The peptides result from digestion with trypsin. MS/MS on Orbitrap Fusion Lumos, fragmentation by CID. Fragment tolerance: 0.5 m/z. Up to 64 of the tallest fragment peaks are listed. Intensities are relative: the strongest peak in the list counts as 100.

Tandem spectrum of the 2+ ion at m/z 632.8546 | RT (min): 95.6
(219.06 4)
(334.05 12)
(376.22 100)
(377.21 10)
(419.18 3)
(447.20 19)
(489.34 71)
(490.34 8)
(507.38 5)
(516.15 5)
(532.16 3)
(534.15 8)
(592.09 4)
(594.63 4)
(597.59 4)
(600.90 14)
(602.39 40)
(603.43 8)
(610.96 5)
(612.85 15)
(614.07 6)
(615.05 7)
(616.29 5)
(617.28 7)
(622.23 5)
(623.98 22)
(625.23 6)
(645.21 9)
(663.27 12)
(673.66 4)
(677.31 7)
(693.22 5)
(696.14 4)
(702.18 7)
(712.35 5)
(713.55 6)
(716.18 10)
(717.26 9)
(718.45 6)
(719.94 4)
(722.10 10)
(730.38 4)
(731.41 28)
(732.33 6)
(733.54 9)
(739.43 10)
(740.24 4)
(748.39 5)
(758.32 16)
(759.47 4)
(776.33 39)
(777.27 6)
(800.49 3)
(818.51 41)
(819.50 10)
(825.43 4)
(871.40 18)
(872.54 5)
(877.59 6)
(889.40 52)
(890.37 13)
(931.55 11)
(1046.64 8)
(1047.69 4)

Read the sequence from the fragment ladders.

The 2+ precursor ion, m/z 632.8546, has neutral mass 1263.695 Da.

y ladder, starting at 19.018 for water plus a proton, read from the C-terminus:
y1 376.22: +357.20 = K(+229.16)
y2 489.34: +113.12 = L/I
y3 602.39: +113.05 = L/I
y4 731.41: +129.02 = E
y5 818.51: +87.10 = S
y6 931.55: +113.04 = L/I
y7 1046.64: +115.09 = D
Final y -> MH+: 218.06 = possibly A + F, or A + M(+15.99), or M + S

Reading from the N-terminal end, the b series starts at a proton (1.007):
b2 219.06: +218.05 = possibly A + F, or A + M(+15.99), or M + S
b3 334.05: +114.99 = D
b4 447.20: +113.15 = L/I
b5 534.15: +86.95 = S
b6 663.27: +129.12 = E
b7 776.33: +113.06 = L/I
b8 889.40: +113.07 = L/I
Mass difference, last b ion to MH+ minus H2O: 357.29 = K(+229.16)

From these steps alone: [gap 218.05]DLSELLK[TMT6plex]. Mass does not tell L from I, so L stands for either.

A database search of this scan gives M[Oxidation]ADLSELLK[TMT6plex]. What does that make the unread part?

- M[Oxidation]A: calculated 218.073, observed 218.05
Its calculated mass is 1263.695 Da, and the precursor gives 1263.695.

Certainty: 99%
Matched peaks: 219.06 (b2), 334.05 (b3), 376.22 (y1), 377.21 (y1 isotope), 419.18 (a4), 447.20 (b4), 489.34 (y2), 490.34 (y2 isotope), 516.15 (b5-H2O), 534.15 (b5), 602.39 (y3), 603.43 (y3 isotope), 623.98 (precursor-H2O++), 645.21 (b6-H2O), 663.27 (b6), 713.55 (y4-H2O), 731.41 (y4), 732.33 (y4 isotope), 758.32 (b7-H2O), 759.47 (b7-H2O isotope), 776.33 (b7), 777.27 (b7 isotope), 800.49 (y5-H2O), 818.51 (y5), 819.50 (y5 isotope), 871.40 (b8-H2O), 872.54 (b8-H2O isotope), 889.40 (b8), 890.37 (b8 isotope), 931.55 (y6), 1046.64 (y7), 1047.69 (y7 isotope)